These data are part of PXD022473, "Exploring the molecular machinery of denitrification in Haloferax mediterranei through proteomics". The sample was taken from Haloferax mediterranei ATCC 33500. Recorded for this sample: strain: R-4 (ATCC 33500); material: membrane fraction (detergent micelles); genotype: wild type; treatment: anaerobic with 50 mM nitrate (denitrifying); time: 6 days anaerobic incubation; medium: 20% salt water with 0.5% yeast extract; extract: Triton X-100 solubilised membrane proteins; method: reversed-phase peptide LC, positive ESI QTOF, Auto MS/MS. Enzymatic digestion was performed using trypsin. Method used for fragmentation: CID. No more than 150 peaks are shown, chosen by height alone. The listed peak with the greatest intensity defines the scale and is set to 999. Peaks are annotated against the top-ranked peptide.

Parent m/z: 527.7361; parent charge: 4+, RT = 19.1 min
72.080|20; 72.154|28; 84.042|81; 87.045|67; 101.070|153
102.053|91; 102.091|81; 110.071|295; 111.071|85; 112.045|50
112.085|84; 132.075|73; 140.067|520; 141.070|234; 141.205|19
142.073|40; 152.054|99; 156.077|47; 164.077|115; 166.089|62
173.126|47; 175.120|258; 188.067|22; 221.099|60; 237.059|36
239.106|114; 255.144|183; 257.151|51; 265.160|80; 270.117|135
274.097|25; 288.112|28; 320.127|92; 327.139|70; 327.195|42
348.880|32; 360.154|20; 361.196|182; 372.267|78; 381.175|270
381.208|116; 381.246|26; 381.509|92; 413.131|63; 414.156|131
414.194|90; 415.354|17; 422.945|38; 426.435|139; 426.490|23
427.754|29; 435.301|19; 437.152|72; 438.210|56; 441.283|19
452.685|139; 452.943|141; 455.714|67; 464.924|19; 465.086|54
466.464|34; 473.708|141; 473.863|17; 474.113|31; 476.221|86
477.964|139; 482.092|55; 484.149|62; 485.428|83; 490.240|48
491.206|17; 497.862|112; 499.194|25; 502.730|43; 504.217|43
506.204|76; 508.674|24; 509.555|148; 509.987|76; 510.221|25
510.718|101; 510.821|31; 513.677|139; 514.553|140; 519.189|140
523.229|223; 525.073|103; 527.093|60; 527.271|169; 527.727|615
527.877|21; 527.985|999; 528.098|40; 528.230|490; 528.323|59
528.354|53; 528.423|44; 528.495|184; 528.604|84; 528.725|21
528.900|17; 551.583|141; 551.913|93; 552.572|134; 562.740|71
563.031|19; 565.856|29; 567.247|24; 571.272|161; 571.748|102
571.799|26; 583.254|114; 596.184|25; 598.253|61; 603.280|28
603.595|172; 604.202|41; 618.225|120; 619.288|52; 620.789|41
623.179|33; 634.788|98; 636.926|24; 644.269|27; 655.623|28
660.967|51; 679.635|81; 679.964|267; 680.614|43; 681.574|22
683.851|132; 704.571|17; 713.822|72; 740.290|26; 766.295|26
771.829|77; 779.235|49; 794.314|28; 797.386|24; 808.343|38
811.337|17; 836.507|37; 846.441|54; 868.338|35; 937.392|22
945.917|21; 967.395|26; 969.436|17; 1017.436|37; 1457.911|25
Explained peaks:
y1 175.120
y2 361.196
y3 490.240
y4 619.288
y8^2 502.730
y9^3 381.175
y10^2 620.789
y10^3 414.194
y12^2 713.822
y12^3 476.221
y13^3 514.553
y16^4 477.964
y18^3 679.635
b5 438.210
b6 567.247
b9 868.338
b10 967.395
b17^3 583.254
y9-NH3^2 562.740
y16-H2O^2 945.917
a2 101.070
precursor-H2O^4 523.229
imm. V 72.080
imm. H 110.071
y9^3 isotope 381.509
Hits:
1) AGATHEN(deam)GEVHGGRDEEWR (95%)
Formula: C86H126N30O33; Monoisotopic mass: 2106.9104 Da; Matched intensity: 20%; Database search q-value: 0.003; Species: Haloferax mediterranei